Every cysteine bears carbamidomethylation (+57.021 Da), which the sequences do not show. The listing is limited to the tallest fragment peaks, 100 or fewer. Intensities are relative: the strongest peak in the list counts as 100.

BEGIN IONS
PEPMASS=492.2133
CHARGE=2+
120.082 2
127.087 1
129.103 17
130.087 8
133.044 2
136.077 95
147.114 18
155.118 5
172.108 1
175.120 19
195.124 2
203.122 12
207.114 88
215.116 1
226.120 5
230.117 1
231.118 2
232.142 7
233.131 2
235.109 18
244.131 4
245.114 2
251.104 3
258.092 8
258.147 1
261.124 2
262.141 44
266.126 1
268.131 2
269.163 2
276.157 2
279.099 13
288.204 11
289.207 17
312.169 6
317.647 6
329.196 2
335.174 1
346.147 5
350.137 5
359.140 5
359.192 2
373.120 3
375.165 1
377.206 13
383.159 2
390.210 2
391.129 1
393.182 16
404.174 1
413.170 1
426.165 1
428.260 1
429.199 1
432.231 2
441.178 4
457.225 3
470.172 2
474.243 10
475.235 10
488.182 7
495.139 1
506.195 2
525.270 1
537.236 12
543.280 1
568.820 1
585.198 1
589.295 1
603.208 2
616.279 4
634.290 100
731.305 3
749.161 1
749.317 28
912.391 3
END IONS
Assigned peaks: 634.290 y5, 136.077 imm(Y), 207.114 a2, 749.317 y6, 147.114 y1, 235.109 b2, 129.103 y1-H2O, 279.099 YD internal, 377.206 y3, 537.236 y4, 130.087 y1-NH3, 258.092 PC internal, 488.182 PCTE internal, 317.647 y5 2+, 350.137 b3, 359.140 PCT internal, 616.279 y5-H2O, 373.120 DPC internal, 912.391 y7, 731.305 y6-H2O, 251.104 YD-CO internal, 359.192 y3-H2O, 133.044 imm(C(cam)), 276.157 y2, 375.165 y6 2+, 258.147 y2-H2O, 391.129 CTE internal
Best candidate: AYDPCTEK (very strong)
Mods: only the fixed ones
Monoisotopic mass: 982.4066 Da
Observed mass: 982.412 Da

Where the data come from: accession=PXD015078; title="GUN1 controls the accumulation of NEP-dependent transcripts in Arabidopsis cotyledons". The sample comes from Arabidopsis thaliana. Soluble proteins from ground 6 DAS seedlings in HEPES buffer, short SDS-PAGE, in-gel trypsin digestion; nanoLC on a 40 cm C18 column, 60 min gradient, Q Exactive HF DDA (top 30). Sample details: strain: Col-0; genotype: wild type; material: seedlings (cotyledons); treatment: lincomycin; time: 6 days after sowing; extract: soluble protein fraction. enzyme=trypsin.